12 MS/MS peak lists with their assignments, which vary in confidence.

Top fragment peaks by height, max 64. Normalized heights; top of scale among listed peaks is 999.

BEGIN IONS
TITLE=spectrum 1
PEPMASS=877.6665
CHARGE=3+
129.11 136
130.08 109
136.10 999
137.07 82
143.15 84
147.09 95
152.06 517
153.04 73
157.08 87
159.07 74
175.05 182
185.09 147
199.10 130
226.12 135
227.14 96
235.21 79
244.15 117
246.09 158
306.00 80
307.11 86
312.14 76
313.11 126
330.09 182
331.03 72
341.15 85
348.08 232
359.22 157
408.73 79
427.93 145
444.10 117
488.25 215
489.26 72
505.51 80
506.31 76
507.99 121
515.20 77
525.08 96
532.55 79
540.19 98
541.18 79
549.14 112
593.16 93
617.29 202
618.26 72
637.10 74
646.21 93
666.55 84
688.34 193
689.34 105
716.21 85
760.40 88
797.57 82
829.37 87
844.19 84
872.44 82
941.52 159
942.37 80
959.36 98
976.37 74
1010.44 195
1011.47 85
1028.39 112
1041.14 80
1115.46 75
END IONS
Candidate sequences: unknown

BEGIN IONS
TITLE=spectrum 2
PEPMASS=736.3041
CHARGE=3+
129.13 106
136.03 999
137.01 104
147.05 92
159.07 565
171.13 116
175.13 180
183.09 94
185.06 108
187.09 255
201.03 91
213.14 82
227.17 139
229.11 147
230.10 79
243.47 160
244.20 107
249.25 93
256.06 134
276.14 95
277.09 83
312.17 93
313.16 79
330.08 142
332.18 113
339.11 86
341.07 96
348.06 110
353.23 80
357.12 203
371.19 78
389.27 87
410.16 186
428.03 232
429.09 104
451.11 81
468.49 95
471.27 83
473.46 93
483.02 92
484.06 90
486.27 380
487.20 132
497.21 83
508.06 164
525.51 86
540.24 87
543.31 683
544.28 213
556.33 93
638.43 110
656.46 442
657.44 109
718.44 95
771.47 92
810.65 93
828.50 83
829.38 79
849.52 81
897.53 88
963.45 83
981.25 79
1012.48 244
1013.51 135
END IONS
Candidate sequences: {"SVST[Phospho]PSDAGSQDS[Phospho]GDLGPLTR": "30%", "SVS[Phospho]TPSDAGSQDS[Phospho]GDLGPLTR": "25%", "SVSTPSDAGS[Phospho]QDS[Phospho]GDLGPLTR": "10%", "SVSTPS[Phospho]DAGSQDS[Phospho]GDLGPLTR": "5%"}
Too few site-determining ions to place the modification firmly.
Peak assignments under the best match: 159.07 = a2+, 175.13 = y1+, 187.09 = b2+, 276.14 = y2+, 357.12 = b4-H3PO4+, 371.19 = y3-H2O+, 389.27 = y3+, 486.27 = y4+, 487.20 = y4+ isotope, 540.24 = b11-H2O++, 543.31 = y5+, 544.28 = y5+ isotope, 638.43 = y6-H2O+, 656.46 = y6+, 657.44 = y6+ isotope, 771.47 = y7+, 828.50 = y8+ or y16++, 897.53 = y9-H3PO4+, 1012.48 = y10-H3PO4+, 1013.51 = y10-H3PO4+ isotope

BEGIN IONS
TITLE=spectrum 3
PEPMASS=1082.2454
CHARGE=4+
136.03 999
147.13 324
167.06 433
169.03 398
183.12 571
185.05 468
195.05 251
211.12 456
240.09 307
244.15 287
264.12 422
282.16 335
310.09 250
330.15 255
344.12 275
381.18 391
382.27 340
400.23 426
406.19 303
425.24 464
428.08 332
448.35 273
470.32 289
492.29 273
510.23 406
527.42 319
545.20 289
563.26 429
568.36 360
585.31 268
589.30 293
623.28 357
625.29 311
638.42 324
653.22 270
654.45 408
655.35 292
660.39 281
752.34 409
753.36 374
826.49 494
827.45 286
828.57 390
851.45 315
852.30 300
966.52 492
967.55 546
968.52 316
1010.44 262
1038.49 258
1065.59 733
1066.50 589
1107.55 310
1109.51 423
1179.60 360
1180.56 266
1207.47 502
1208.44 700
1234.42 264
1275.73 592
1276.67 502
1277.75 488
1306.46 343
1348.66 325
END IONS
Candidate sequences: no peptide assigned

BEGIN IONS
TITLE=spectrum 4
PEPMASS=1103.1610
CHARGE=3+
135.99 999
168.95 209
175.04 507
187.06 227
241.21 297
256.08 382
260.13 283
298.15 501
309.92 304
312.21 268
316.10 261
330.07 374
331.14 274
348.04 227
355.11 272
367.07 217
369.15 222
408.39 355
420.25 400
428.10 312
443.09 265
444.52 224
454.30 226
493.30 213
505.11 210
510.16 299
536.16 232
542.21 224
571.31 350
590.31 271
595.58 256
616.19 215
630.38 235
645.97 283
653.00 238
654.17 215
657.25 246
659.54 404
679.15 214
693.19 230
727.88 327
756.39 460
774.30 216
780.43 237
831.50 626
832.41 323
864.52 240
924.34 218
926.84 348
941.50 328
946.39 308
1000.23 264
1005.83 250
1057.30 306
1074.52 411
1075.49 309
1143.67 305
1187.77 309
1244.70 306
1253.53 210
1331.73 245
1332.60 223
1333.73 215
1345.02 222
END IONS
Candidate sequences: {"EGS[Phospho]LS[Phospho]PASVSSDTLSDLGISGLQDGLAFHMR": "15%", "EGSLS[Phospho]PASVSSDTLS[Phospho]DLGISGLQDGLAFHMR": "10%", "EGSLS[Phospho]PASVSSDTLSDLGIS[Phospho]GLQDGLAFHMR": "10%", "EGSLS[Phospho]PASVSS[Phospho]DTLSDLGISGLQDGLAFHMR": "5%"}
Too few site-determining ions to place the modification firmly.
Peak assignments under the best match: 175.04 = y1+, 187.06 = b2+, 256.08 = b3-H3PO4+, 369.15 = b4-H3PO4+, 443.09 = y3+, 536.16 = b5-H3PO4+, 590.31 = y4+, 616.19 = b5-H2O+, 756.39 = y6-H2O+, 831.50 = y7+, 832.41 = y7+ isotope, 946.39 = y8+, 1074.52 = y9+, 1187.77 = y10+, 1244.70 = y11+, 1253.53 = y24++, 1331.73 = y12+, 1332.60 = y12+ isotope

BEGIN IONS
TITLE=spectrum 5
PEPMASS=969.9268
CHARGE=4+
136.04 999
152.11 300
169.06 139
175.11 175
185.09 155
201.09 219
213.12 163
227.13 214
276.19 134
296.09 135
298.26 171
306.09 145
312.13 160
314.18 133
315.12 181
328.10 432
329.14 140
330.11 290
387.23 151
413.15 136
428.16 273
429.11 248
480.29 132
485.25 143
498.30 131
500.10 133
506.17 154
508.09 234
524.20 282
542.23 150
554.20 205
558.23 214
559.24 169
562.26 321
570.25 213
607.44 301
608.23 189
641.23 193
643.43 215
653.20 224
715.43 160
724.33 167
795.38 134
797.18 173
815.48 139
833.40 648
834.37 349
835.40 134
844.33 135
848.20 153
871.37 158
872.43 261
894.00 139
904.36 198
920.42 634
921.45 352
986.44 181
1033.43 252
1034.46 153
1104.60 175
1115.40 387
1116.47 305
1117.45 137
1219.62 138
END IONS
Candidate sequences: none found

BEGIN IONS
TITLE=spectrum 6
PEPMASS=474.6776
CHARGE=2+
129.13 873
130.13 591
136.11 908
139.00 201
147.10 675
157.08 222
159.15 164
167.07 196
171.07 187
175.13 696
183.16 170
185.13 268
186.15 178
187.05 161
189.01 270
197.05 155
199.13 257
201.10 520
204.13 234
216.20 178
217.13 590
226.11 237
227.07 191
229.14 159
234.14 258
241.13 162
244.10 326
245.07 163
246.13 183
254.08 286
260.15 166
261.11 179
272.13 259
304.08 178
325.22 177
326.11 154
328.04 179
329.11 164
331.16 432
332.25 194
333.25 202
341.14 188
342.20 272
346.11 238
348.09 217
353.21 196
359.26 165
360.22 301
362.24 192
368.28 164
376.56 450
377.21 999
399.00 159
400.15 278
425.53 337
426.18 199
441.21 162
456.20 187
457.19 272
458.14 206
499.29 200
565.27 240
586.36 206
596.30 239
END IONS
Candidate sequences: {"S[Phospho]PSVS[Phospho]PSK": "95%"}
Peak assignments: 129.13 = y1-H2O+, 147.10 = y1+, 167.07 = b2-H3PO4+, 234.14 = y2+, 254.08 = b3-H3PO4+, 331.16 = y3+, 353.21 = b4-H3PO4+, 400.15 = y4-H3PO4+, 425.53 = prec-H3PO4++, 499.29 = y5-H3PO4+, 586.36 = y6-H3PO4+

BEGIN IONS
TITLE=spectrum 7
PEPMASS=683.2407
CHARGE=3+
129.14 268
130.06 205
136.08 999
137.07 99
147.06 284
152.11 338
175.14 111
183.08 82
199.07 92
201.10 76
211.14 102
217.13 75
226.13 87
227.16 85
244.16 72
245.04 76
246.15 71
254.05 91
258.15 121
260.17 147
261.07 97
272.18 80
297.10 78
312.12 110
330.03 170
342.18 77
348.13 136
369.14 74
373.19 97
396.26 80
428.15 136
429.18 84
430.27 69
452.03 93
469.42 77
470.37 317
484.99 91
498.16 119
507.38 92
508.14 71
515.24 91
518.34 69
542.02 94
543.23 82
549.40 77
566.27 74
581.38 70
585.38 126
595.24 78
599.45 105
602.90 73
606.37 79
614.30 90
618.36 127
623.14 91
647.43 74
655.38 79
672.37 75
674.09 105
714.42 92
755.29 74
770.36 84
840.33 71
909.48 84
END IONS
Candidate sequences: {"KES[Phospho]ESEDS[Phospho]S[Phospho]DDEPLIK": "60%", "KESES[Phospho]EDS[Phospho]S[Phospho]DDEPLIK": "30%"}
Too few site-determining ions to place the modification firmly.
Peak assignments under the best match: 129.14 = y1-H2O+, 147.06 = y1+, 258.15 = b2+, 260.17 = y2+, 272.18 = b5-H3PO4++, 373.19 = y3+, 470.37 = y4+, 581.38 = y5-H2O+, 599.45 = y5+, 623.14 = b5-H2O+, 655.38 = y11-H3PO4++, 672.37 = b6-H3PO4+, 714.42 = y6+, 770.36 = b6+

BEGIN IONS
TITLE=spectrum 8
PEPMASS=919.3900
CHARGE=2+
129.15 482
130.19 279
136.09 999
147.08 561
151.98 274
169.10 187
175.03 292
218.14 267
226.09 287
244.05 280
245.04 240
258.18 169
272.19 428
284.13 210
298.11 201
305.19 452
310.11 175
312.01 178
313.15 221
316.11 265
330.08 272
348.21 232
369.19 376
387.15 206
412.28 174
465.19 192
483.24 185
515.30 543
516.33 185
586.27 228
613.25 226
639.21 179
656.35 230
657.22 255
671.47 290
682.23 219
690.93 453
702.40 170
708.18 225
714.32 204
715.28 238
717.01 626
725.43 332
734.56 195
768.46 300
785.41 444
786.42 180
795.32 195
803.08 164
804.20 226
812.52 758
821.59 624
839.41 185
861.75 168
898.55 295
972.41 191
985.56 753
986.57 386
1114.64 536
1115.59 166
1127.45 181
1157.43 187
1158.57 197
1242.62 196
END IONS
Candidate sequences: {"SSSS[Phospho]S[Phospho]QESLNRPLSAK": "35%", "SSS[Phospho]SS[Phospho]QESLNRPLSAK": "30%", "SSS[Phospho]S[Phospho]SQESLNRPLSAK": "20%", "SS[Phospho]SSS[Phospho]QESLNRPLSAK": "5%"}
Too few site-determining ions to place the modification firmly.
Peak assignments under the best match: 129.15 = y1-H2O+, 147.08 = y1+ or a2+, 175.03 = b2+, 218.14 = y2+, 244.05 = b3-H2O+, 305.19 = y3+, 515.30 = y5+, 516.33 = y5+ isotope, 656.35 = y12-H3PO4++, 671.47 = y6+, 768.46 = y7-NH3+, 785.41 = y7+, 786.42 = y7+ isotope, 898.55 = y8+, 985.56 = y9+, 986.57 = y9+ isotope, 1114.64 = y10+, 1115.59 = y10+ isotope, 1242.62 = y11+

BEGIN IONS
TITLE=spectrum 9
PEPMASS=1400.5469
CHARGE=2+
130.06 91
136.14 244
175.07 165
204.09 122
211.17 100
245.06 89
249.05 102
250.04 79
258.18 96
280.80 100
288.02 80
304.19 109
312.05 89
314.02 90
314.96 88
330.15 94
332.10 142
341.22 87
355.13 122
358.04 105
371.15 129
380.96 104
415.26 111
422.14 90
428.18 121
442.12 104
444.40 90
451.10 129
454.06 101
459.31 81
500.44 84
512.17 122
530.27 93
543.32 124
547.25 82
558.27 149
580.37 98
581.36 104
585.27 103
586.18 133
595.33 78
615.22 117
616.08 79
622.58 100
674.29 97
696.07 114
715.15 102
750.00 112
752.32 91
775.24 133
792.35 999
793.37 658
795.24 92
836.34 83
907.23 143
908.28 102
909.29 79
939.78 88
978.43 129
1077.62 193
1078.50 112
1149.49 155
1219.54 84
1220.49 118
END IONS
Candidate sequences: {"DFS[Phospho]SQDSFDDELDAAVADPDEFER": "75%", "DFSSQDS[Phospho]FDDELDAAVADPDEFER": "15%", "DFSS[Phospho]QDSFDDELDAAVADPDEFER": "5%"}
Too few site-determining ions to place the modification firmly.
Peak assignments under the best match: 175.07 = y1+, 245.06 = b2-H2O+, 304.19 = y2+, 332.10 = b3-H3PO4+, 451.10 = y3+, 547.25 = b5-H3PO4+, 580.37 = y4+, 775.24 = y6-NH3+, 792.35 = y6+, 793.37 = y6+ isotope, 907.23 = y7+, 908.28 = y7+ isotope, 978.43 = y8+, 1077.62 = y9+, 1078.50 = y9+ isotope, 1219.54 = y11+

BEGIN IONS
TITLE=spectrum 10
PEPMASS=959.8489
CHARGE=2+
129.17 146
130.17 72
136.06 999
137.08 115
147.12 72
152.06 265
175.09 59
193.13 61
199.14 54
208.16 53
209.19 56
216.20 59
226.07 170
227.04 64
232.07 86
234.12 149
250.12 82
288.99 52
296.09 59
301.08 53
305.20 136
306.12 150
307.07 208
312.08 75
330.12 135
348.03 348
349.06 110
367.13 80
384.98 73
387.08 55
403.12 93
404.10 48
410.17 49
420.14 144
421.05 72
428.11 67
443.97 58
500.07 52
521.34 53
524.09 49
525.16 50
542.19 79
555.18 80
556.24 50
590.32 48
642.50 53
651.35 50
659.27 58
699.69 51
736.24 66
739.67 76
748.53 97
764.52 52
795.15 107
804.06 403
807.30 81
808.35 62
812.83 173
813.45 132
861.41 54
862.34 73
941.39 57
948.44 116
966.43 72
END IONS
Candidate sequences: unknown

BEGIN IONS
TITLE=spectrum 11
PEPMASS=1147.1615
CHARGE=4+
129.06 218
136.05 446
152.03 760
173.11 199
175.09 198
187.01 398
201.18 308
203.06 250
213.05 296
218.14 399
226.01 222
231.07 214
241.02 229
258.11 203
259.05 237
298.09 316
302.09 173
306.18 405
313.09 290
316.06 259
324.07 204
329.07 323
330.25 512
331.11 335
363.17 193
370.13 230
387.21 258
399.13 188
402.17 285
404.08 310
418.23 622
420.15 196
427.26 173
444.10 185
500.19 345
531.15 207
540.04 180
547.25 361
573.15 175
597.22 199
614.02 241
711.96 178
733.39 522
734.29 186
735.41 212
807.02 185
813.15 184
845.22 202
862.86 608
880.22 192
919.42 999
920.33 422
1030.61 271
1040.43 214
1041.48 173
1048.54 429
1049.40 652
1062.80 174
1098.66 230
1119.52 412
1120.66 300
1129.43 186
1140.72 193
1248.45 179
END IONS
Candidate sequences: no reliable match

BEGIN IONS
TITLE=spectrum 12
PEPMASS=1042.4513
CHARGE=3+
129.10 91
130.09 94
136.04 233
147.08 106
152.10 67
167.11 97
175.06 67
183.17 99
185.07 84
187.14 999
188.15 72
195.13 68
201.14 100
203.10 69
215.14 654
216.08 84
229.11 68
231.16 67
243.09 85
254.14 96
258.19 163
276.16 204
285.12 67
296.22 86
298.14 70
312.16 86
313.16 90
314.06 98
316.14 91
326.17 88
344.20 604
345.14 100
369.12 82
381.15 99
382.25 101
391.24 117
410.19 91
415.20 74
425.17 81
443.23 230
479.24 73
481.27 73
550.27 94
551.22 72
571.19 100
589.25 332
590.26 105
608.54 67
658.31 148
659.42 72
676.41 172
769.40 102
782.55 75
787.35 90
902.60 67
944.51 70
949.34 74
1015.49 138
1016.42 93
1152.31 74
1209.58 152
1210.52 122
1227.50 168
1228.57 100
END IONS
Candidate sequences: not identified

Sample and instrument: Source organism: Mus musculus. The experiment used Orbitrap Fusion Lumos as its mass spectrometer. Fragments were measured at unit resolution, so match them within 0.5 m/z.